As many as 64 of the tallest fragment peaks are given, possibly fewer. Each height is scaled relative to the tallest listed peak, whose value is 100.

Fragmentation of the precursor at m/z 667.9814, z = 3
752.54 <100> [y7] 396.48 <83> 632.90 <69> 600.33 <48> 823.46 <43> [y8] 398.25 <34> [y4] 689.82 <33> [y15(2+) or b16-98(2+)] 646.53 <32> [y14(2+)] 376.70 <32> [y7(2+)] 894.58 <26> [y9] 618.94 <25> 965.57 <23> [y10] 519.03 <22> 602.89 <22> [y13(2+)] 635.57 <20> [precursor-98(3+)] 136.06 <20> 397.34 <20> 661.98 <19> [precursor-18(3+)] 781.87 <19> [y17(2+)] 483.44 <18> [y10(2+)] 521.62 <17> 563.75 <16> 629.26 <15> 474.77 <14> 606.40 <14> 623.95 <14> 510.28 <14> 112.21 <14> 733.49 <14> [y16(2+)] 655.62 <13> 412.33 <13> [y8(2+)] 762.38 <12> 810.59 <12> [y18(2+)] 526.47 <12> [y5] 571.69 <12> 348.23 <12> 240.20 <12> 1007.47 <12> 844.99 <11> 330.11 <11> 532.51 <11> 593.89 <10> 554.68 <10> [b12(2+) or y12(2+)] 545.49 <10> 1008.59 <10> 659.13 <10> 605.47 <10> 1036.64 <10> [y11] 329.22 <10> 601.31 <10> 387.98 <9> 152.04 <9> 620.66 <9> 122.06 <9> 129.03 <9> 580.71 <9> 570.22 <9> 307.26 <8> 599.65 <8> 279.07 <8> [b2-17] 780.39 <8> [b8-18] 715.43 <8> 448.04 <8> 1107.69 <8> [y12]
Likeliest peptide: QS(+79.97)SGPSSSPAAAAAPEKPGPK (prob. 70%); or QSS(+79.97)GPSSSPAAAAAPEKPGPK (prob. 25%)
Source protein: CAP-Gly domain-containing linker protein 2 (CLIP2, Q9UDT6)
Neutral mass: 2000.922 Da

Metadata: The material is from Homo sapiens. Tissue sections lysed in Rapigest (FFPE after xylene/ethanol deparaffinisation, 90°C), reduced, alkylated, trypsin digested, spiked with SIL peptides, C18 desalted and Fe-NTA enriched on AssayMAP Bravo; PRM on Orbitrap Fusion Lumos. Sample details: material: formalin-fixed paraffin-embedded brain tissue; clinical group: glioblastoma multiforme. Instrument for these spectra: Orbitrap Fusion Lumos. Fragment m/z values are accurate only to about 0.5.